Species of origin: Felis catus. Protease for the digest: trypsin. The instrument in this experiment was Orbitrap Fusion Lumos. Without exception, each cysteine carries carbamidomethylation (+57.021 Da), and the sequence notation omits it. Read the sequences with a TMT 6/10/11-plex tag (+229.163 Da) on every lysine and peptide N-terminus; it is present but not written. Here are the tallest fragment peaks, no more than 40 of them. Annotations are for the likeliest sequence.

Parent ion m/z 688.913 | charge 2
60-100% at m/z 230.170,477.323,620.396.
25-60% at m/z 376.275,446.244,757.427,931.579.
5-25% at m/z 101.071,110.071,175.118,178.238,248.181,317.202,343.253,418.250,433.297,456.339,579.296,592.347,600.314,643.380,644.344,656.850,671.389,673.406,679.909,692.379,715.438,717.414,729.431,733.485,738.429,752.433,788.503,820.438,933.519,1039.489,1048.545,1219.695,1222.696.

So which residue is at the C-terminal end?
It is lysine (K).

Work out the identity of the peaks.
376.275 -> y1+, 620.396 -> y3+, 733.485 -> y4+, 931.579 -> y6+, 317.202 -> b1+, 446.244 -> b2+, 644.344 -> b4+, 757.427 -> b5+, 418.250 -> a2+, 729.431 -> a5+, 679.909 -> precursor-H2O++, 230.170 -> cleaved tag

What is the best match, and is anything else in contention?
- SEPTIPFK: 0.95

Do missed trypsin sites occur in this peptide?
Zero missed sites.

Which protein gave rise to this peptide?
Glutamate--tRNA ligase (EPRS1, A0ABI7W2Q3), residues 733 to 740.

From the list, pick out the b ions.
b1, b2, b4 and b5.

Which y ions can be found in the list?
y1, y3, y4 and y6.